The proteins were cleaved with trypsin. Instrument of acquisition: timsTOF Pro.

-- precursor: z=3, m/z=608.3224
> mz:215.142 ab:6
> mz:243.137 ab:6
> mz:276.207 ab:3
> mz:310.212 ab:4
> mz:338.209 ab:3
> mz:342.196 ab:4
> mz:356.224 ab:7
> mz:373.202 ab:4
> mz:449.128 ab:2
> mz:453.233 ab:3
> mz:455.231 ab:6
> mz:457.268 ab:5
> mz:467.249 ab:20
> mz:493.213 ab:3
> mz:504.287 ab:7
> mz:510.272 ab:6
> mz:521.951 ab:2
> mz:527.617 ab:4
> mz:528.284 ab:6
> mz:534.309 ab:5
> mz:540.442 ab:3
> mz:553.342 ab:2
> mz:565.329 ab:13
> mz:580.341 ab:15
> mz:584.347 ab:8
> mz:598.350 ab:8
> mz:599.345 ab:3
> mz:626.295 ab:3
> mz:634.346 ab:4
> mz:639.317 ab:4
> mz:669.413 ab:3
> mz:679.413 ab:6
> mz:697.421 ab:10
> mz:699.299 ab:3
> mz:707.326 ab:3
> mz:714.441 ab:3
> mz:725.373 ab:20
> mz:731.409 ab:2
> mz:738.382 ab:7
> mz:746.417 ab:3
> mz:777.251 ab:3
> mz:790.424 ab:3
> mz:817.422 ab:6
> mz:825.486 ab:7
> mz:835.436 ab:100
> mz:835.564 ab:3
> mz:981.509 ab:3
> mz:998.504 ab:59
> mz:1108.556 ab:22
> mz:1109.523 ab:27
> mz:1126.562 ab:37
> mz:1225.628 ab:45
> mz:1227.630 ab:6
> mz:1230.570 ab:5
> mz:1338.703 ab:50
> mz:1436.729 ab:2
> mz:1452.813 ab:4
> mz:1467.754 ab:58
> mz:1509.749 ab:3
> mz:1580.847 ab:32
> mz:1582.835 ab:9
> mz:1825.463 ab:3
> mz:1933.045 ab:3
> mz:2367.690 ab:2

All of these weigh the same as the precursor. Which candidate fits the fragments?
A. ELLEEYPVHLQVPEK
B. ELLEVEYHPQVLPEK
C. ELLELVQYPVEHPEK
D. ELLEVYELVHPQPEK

C, namely ELLELVQYPVEHPEK. b and y ions matched: 6 for A, 6 for B, 15 for C and 7 for D.

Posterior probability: 0.99
Ions assigned: [(510.27, "y(4)+"), (639.32, "y(5)+"), (738.38, "y(6)+"), (835.44, "y(7)+"), (998.50, "y(8)+"), (1126.56, "y(9)+"), (1225.63, "y(10)+"), (1338.70, "y(11)+"), (1467.75, "y(12)+"), (1580.85, "y(13)+"), (527.62, "y(13)+++"), (243.14, "b(2)+"), (356.22, "b(3)+"), (598.35, "b(5)+"), (697.42, "b(6)+"), (825.49, "b(7)+"), (817.42, "y(7)-H2O+"), (1108.56, "y(9)-H2O+"), (1109.52, "y(9)-NH3+"), (725.37, "y(12)-H2O++"), (338.21, "b(3)-H2O+"), (467.25, "b(4)-H2O+"), (580.34, "b(5)-H2O+"), (679.41, "b(6)-H2O+"), (215.14, "a(2)+"), (504.29, "int. LVQY")]